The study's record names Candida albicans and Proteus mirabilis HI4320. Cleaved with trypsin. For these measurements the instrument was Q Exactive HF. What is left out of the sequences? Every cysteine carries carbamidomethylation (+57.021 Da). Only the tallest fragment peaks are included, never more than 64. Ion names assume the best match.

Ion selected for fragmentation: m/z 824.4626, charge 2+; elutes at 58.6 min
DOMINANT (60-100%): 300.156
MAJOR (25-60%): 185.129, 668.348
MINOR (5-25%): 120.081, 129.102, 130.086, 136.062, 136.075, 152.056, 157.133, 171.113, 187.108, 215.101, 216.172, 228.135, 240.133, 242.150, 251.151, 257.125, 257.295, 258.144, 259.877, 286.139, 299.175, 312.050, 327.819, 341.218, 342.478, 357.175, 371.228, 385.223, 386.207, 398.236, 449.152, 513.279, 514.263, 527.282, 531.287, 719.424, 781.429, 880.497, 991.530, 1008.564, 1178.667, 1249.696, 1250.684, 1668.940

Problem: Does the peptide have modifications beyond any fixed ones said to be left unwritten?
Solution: None.

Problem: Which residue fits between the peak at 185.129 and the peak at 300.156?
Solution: The match is aspartate (D): gap 115.027, residue mass 115.027.

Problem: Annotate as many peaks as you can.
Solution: 300.156 b3; 668.348 y5; 185.129 b2; 157.133 a2; 187.108 internal-DV-CO; 781.429 y6; 286.139 internal-ADV; 1249.696 y11; 991.530 y8-NH3; 1178.667 y10; 129.102 y1-H2O; 228.135 internal-QV; 880.497 y7; 386.207 y3-NH3; 357.175 internal-ADVA; 514.263 y4-NH3; 341.218 internal-IQV; 531.287 y4; 258.144 y2-NH3; 527.282 b6; 215.101 internal-DV; 251.151 internal-LH; 257.125 internal-QQ; 1008.564 y8; 513.279 y4-H2O; 242.150 internal-IQ; 385.223 y3-H2O; 130.086 y1-NH3; 171.113 internal-VA

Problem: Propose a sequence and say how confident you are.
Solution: LADVAGIQVLHQQQK, near certain

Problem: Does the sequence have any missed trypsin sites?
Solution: None.

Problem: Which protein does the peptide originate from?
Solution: Acetolactate synthase isozyme II small subunit (ilvM, B4F1U1, Proteus mirabilis), residues 66 to 80.